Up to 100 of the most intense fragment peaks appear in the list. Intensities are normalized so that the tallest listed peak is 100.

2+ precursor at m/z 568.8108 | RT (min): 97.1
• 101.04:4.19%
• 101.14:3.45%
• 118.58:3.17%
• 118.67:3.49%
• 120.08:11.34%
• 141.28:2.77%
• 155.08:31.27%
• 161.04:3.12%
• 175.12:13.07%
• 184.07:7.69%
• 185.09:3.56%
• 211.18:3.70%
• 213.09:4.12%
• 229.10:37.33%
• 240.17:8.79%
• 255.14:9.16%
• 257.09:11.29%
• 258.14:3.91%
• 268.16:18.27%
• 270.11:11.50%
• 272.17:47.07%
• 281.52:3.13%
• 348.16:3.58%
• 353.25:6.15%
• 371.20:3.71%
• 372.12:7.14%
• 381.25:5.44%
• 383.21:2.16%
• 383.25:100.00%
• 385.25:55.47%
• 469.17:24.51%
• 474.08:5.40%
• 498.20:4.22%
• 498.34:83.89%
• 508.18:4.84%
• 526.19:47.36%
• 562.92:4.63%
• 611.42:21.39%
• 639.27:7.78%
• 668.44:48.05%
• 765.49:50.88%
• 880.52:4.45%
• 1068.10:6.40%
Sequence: C(pyrocam)IDPGLLLPR (medium)
Measured neutral mass: 1135.607 Da
Peak identities:
y1	175.12
y2	272.17
y3	385.25
y4	498.34
y5	611.42
y6	668.44
y7	765.49
y7²⁺	383.25
y8	880.52
b2	257.09
b3	372.12
b4	469.17
b5	526.19
b6	639.27
y2-NH3	255.14
b5-H2O	508.18
a2	229.10
a5	498.20
int PG	155.08
int DP-CO	185.09
int DP	213.09
int PGL	268.16
int DPG	270.11
int PGLL	381.25

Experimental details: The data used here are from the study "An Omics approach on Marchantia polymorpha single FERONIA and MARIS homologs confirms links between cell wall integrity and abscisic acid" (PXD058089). Species: Marchantia polymorpha. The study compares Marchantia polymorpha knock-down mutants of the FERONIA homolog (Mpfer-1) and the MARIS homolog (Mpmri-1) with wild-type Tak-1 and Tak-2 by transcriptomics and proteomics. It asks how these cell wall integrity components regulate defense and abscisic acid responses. Sample details: run type: fraction series; material: thallus with rhizoids; pooled conditions: Tak-1, Tak-2, Mpfer-1, Mpmri-1; extract: strong cation exchange fractionation; fraction: SCX fraction 7. Digestion protease: trypsin. Instrument and fragmentation method: Q Exactive Plus, HCD.